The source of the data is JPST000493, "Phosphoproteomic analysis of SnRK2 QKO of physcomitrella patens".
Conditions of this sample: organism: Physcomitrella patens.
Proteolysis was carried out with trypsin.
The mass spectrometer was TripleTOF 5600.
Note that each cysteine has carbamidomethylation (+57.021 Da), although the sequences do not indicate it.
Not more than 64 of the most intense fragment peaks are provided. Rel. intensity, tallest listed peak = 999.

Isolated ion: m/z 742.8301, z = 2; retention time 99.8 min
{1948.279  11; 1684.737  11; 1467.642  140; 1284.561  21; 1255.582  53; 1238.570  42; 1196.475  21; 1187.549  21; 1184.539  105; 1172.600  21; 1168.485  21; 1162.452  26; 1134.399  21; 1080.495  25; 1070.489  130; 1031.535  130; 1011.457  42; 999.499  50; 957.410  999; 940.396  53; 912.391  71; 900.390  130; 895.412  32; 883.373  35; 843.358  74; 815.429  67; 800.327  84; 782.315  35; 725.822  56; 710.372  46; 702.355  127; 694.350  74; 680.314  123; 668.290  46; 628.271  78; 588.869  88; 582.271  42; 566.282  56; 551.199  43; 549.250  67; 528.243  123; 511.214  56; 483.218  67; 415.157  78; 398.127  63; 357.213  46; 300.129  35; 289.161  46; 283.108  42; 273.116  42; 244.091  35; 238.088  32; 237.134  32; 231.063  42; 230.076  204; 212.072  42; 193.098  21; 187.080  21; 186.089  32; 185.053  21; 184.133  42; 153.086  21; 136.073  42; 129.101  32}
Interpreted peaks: 289.161 y2 +NR, 680.314 y5 +NNY, 843.358 y6 +Y, 900.390 y7 +G, 957.410 y8 +G, 1070.489 y9 +L, 1184.539 y10 +N, 1255.582 y11 +A, 230.076 b2 +DN, 415.157 b4 +AN, 528.243 b5 +L, 1196.475 b11, 549.250 y4-NH3, 883.373 y7-NH3, 940.396 y8-NH3, 1238.570 y11-NH3, 283.108 b3-H2O, 398.127 b4-NH3, 511.214 b5-NH3, 273.116 a3, 300.129 int(NAN)
Best hit: DNANLGGYNNYNR (confidence 0.99)
Modified residues: none
Molecular formula: C61H89N21O23
Calculated mass: 1483.6440 Da
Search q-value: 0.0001
Stretches of unproven order: D1-N2, N9-Y11, N12-R13